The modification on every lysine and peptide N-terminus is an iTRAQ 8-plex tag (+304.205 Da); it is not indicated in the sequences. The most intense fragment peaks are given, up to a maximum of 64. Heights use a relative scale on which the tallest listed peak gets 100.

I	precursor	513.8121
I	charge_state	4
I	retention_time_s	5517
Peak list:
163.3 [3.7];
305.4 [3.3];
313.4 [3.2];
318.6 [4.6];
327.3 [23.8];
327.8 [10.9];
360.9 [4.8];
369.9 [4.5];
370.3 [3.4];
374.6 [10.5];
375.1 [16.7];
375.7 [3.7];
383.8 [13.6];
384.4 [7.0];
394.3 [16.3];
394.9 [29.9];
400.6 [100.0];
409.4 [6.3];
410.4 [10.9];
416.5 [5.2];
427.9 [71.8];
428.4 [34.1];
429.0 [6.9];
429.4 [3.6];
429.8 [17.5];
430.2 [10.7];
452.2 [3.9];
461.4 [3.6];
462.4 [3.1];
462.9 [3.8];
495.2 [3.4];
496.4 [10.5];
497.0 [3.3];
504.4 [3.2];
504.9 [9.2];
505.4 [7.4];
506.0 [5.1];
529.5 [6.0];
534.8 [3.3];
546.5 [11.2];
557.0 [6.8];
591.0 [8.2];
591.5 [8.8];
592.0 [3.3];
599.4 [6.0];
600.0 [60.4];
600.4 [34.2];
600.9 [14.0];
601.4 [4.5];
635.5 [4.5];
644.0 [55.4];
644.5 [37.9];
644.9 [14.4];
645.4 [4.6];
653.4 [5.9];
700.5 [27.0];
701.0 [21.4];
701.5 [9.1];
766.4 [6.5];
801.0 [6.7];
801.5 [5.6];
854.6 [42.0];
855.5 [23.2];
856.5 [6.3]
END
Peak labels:
m/z 529.5: y4
m/z 854.6: y7 +PDL
m/z 427.9: y7++
m/z 644.0: y8++ +K
m/z 429.8: y8+++
m/z 700.5: y9++ +I
m/z 496.4: y10+++ +S
m/z 801.0: y11++ +N
m/z 452.2: b1 +M(ox)
m/z 653.4: b3 +NS
m/z 327.3: b3++
m/z 766.4: b4 +I
m/z 383.8: b4++
m/z 600.0: b5++ +K
m/z 855.5: y7 13C
Suggested sequence: M(ox)NSIKPDLIQLR - 0.95
Molecular formula: C76[13C]14H158N24[15N]2O25S
Calculated monoisotopic mass: 2051.2023 Da
Error: +8.3 ppm
Intensity explained: 41%
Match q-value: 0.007
Residues whose order the peaks leave open: P6-L8, I9-R12

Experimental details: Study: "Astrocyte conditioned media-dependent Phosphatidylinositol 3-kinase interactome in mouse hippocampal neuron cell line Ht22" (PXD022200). Taxonomy: Mus musculus. Experimental condition: strain: Ht22; material: cells; extract: PI3K p85 immunoprecipitate; mixed channels: astrocyte conditioned media x3, cell-free media x3, blocking-peptide negative control. The digestion used trypsin. The spectra come from Orbitrap Fusion, and fragmentation was by CID. The fragment scans are low resolution (about ±0.5 m/z).